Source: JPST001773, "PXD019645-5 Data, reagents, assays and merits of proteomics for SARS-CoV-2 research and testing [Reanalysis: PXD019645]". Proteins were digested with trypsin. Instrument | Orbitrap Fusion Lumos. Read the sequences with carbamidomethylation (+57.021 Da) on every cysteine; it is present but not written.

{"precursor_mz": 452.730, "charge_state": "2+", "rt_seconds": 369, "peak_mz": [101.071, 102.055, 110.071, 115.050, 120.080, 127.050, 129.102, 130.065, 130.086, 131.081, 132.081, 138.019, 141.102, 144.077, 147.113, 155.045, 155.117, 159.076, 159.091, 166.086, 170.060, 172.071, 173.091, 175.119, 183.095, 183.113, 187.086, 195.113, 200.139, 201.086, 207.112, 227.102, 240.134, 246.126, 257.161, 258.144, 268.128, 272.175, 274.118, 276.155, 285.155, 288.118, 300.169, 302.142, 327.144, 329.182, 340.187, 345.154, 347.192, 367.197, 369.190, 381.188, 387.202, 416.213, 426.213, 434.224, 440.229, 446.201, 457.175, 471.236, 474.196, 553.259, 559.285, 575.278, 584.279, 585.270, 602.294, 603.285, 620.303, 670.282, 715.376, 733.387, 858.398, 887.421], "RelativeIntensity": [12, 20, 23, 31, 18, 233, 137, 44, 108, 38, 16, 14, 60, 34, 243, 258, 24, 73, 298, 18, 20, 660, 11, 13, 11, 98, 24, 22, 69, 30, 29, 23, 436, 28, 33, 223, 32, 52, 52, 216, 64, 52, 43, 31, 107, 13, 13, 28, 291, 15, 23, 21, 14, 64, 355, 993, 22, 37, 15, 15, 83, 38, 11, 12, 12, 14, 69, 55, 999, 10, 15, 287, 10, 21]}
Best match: GNIWSAEK
Assignment confidence: 0.50
Competing matches: GNLWSAEK (0.50)
I/L variants: identical fragment masses.
Observed mass: 903.445 Da
Fragment assignments, taking the likeliest candidate: 102.055 immonium E | 129.102 y1-H2O | 130.086 y1-NH3 | 131.081 SA-CO internal | 144.077 a2 | 147.113 y1 | 155.045 b2-NH3 | 159.076 SA internal | 159.091 immonium W | 172.071 b2 | 173.091 AE-CO internal | 201.086 AE internal | 257.161 a3 | 258.144 y2-H2O | 268.128 b3-NH3 | 272.175 IW-CO internal | 274.118 WS internal | 276.155 y2 | 285.155 b3 | 288.118 SAE internal | 300.169 IW internal | 302.142 y5-NH3++ | 327.144 WSA-H2O internal | 329.182 y3-H2O | 345.154 WSA internal | 347.192 y3 | 367.197 y6++ | 369.190 IWS-H2O internal | 387.202 IWS internal | 416.213 y4-H2O | 434.224 y4 | 471.236 b4 | 474.196 WSAE internal | 602.294 y5-H2O | 620.303 y5 | 715.376 y6-H2O | 733.387 y6